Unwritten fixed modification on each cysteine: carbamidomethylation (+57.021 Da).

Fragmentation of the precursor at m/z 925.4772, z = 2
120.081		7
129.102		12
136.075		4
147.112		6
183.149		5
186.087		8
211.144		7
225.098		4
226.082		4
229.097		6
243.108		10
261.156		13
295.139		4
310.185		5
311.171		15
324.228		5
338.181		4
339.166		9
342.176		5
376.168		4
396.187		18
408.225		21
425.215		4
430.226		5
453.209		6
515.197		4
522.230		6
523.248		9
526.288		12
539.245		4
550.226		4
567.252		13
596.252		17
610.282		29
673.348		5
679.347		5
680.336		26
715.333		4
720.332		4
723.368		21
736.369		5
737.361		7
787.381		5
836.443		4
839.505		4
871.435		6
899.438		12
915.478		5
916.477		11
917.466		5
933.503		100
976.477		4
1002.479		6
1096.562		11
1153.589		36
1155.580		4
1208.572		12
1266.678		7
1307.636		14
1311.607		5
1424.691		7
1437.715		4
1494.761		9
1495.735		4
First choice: QGGLGGNLGYPLLSDFNK
Certainty: 99%
Other contenders: nothing close
Mass error: +1.5 ppm
Intensity explained: 72%
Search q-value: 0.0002
Species: Apis mellifera
Measured neutral mass: 1848.940 Da
Order not fixed by the main ion series: Q1-G2, G5-N7
Fragment assignments: 933.50 y8, 1153.59 y10, 610.28 y5, 680.34 b8-NH3, 723.37 y6, 408.23 y3, 396.19 b5-NH3, 261.16 y2, 567.25 b7-NH3, 129.10 y1-H2O, 526.29 int(PLLSD), 899.44 b10-H2O, 916.48 prec-H2O^2+, 1096.56 y9, 243.11 b3, 523.25 y4, 339.17 b4-NH3, 1494.76 y14, 186.09 b2, 1266.68 y11, 211.14 int(PL), 737.36 b9-NH3, 120.08 imm(F), 453.21 b6-NH3, 147.11 y1, 324.23 int(PLL), 736.37 b9-H2O, 679.35 b8-H2O, 342.18 int(LGGN), 183.15 int(PL-CO), 338.18 b4-H2O, 226.08 b3-NH3, 836.44 y7, 136.08 imm(Y), 225.10 b3-H2O

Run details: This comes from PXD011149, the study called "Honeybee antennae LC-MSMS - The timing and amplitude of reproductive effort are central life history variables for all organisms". The sample under study is from Apis mellifera. Proteins were digested with trypsin. The experiment used Q Exactive as its mass spectrometer.